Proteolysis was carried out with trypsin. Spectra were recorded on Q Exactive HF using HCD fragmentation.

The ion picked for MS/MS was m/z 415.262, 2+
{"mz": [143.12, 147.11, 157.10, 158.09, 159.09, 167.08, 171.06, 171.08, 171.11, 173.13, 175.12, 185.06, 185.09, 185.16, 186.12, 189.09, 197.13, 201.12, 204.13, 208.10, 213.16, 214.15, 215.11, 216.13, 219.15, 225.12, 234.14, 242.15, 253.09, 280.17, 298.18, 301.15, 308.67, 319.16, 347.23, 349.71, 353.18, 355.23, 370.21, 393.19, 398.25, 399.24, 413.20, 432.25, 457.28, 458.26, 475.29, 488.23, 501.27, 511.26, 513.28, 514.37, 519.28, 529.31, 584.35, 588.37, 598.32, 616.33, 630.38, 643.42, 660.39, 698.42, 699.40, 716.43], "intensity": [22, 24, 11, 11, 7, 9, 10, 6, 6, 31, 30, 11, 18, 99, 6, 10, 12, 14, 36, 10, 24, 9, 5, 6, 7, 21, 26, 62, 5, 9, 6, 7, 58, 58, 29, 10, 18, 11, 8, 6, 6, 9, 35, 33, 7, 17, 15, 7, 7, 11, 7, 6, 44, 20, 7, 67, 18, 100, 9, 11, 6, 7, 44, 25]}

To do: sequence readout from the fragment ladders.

Precursor record: m/z 415.262 | charge 2+ | neutral mass 828.509 Da.

The y ions, taken from the C-terminus, build up from water plus a proton (19.018):
y1 147.11: +128.09 = K
y2 234.14: +87.03 = S
y3 347.23: +113.09 = L/I
y4 475.29: +128.06 = Q
y5 588.37: +113.08 = L/I
y6 716.43: +128.06 = Q
Spacing between the final y ion and MH+: 113.09 = L/I

b ladder (N-terminus first), start = proton (1.007):
b2 242.15: +241.14 = tentatively L/I + Q, order unknown
b3 355.23: +113.08 = L/I

Spectrum assigned to LQIQLSK (calc. 828.507 Da). The masses do not tell L from I, so that choice is not read from the ladders.

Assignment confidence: 99%
Fragment assignments:
147.11,y_1+
214.15,a_2+
216.13,y_2-H2O+
225.12,b_2-NH3+
234.14,y_2+
242.15,b_2+
347.23,y_3+
349.71,y_6-H2O++
355.23,b_3+
370.21,internal QIQ
458.26,y_4-NH3+
475.29,y_4+
588.37,y_5+
698.42,y_6-H2O+
699.40,y_6-NH3+
716.43,y_6+